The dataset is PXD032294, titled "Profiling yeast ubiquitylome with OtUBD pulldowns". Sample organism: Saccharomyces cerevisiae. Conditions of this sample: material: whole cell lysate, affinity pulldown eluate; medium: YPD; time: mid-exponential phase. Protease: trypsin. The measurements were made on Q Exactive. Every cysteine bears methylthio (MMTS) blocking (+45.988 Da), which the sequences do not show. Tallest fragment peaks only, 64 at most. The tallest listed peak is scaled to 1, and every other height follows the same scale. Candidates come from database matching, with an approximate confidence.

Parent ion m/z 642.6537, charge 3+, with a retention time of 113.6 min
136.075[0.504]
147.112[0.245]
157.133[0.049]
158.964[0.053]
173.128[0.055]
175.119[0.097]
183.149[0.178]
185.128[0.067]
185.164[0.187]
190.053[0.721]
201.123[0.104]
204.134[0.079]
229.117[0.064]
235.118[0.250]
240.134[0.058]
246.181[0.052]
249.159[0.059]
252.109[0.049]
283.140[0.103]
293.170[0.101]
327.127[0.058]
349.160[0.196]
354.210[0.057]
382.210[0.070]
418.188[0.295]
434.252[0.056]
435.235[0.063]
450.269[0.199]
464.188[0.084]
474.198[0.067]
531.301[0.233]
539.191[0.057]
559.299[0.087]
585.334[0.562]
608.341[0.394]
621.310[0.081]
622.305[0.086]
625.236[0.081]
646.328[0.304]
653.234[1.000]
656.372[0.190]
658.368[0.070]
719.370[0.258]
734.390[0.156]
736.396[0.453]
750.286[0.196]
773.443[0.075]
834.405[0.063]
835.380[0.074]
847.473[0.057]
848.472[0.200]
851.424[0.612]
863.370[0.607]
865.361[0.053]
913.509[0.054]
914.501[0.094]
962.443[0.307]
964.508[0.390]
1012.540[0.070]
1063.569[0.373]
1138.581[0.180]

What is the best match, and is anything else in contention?
1. (+42.01)-M(+15.99)DPHNPIVLDQGTGFVK (confidence 99%)

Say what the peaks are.
m/z 147.11: y1+
m/z 246.18: y2+
m/z 450.27: y4+
m/z 608.34: y6+
m/z 736.40: y7+
m/z 851.42: y8+
m/z 964.51: y9+
m/z 1063.57: y10+
m/z 190.05: b1+
m/z 539.19: b4+
m/z 653.23: b5+
m/z 750.29: b6+
m/z 863.37: b7+
m/z 962.44: b8+
m/z 719.37: y7-NH3+
m/z 834.41: y8-NH3+
m/z 625.24: a5+
m/z 835.38: a7+
m/z 201.12: int. LD-CO
m/z 229.12: int. LD
m/z 235.12: int. PH
m/z 252.11: int. HN
m/z 349.16: int. PHN
m/z 464.19: int. DPHN
m/z 559.30: int. PHNPI
m/z 658.37: int. PHNPIV

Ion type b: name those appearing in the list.
b1, b4, b5, b6, b7 and b8.

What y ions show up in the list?
y1, y2, y4, y6, y7, y8, y9 and y10.

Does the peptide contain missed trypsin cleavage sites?
Zero missed sites.

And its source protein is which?
Actin-related protein 2 (ARP2, P32381), residues 1 to 17.